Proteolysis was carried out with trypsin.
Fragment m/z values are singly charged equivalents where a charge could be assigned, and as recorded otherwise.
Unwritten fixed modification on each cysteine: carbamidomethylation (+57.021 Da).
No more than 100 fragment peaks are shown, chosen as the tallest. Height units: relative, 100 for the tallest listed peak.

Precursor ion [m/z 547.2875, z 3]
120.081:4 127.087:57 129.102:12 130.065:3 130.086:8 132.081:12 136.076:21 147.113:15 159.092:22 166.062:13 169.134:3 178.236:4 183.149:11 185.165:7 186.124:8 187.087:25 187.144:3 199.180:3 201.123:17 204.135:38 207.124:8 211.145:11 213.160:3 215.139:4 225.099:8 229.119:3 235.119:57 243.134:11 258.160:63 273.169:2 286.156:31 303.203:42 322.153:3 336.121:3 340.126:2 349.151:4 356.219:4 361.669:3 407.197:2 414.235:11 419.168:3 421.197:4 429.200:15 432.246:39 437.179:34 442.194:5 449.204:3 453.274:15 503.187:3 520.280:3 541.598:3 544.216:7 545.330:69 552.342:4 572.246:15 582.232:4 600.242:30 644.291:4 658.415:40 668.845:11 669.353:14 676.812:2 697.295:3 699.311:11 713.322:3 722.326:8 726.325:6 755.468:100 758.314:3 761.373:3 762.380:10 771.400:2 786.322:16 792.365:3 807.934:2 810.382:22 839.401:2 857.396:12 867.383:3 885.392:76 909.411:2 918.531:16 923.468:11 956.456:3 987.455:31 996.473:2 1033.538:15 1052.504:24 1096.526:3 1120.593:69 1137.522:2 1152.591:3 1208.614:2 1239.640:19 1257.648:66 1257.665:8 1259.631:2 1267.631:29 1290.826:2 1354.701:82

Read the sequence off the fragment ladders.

The precursor at m/z 547.2875, charge 3+, has a neutral mass of 1638.841 Da.

y ions: C-terminus first, starting mass water plus a proton (19.018):
y1 147.113: +128.095 = K
y2 204.135: +57.022 = G
y3 303.203: +99.068 = V
y4 432.246: +129.043 = E
y5 545.330: +113.084 = L/I
y6 658.415: +113.085 = L/I
y7 755.468: +97.053 = P
y8 918.531: +163.063 = Y
y10 1120.593: +202.062 = a gap that may be A + M, or D + S (this step gives no order)
y11 1257.648: +137.055 = H
y12 1354.701: +97.053 = P
From: last y ion; to: whole peptide (MH+); difference: 285.15 = a gap that may be E + R, or V + W (this step gives no order)

Reading from the N-terminal end, the b series starts at a proton (1.007):
b2 286.156: +285.149 = a gap that may be E + R, or V + W (this step gives no order)
b? 722.326: +436.170 = a gap, left open
b? 885.392: +163.066 = Y
b? 1208.614: +323.222 = a gap, left open

These singly charged ions give only part of the sequence: [285.149 Da]PH[202.062 Da]YPLLEVGK. L stands for leucine or isoleucine, which have the same mass.

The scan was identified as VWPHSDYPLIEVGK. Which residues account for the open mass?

- VW: calculated 285.148, observed 285.149
- SD: calculated 202.059, observed 202.062
Calculated mass 1638.841 Da; observed 1638.841 Da.

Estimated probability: 99%
Annotated peaks: 129.102 -> y1-H2O | 130.086 -> y1-NH3 | 136.076 -> Imm-Y | 147.113 -> y1 | 159.092 -> Imm-W | 183.149 -> internal-PL-CO | 186.124 -> y2-H2O | 201.123 -> internal-EV-CO | 204.135 -> y2 | 207.124 -> internal-PH-CO | 211.145 -> internal-PL | 215.139 -> internal-IE-CO | 225.099 -> internal-HS | 229.119 -> internal-EV | 235.119 -> internal-PH | 243.134 -> internal-IE | 258.160 -> a2 | 273.169 -> y5++ | 286.156 -> b2 | 303.203 -> y3 | 322.153 -> internal-PHS | 340.126 -> internal-HSD | 356.219 -> internal-LIE | 361.669 -> b6++ | 414.235 -> y4-H2O | 421.197 -> internal-WPH | 432.246 -> y4 | 437.179 -> internal-PHSD | 453.274 -> internal-PLIE | 503.187 -> internal-HSDY | 545.330 -> y5 | 552.342 -> internal-PLIEV | 600.242 -> internal-PHSDY | 658.415 -> y6 | 668.845 -> y12-H2O++ | 669.353 -> y12-H2O++ 13C | 697.295 -> internal-PHSDYP | 722.326 -> b6 | 755.468 -> y7 | 762.380 -> y13-NH3++ | 857.396 -> a7 | 867.383 -> b7-H2O | 885.392 -> b7 | 918.531 -> y8 | 1120.593 -> y10 | 1208.614 -> b10 | 1239.640 -> y11-H2O | 1257.648 -> y11 | 1354.701 -> y12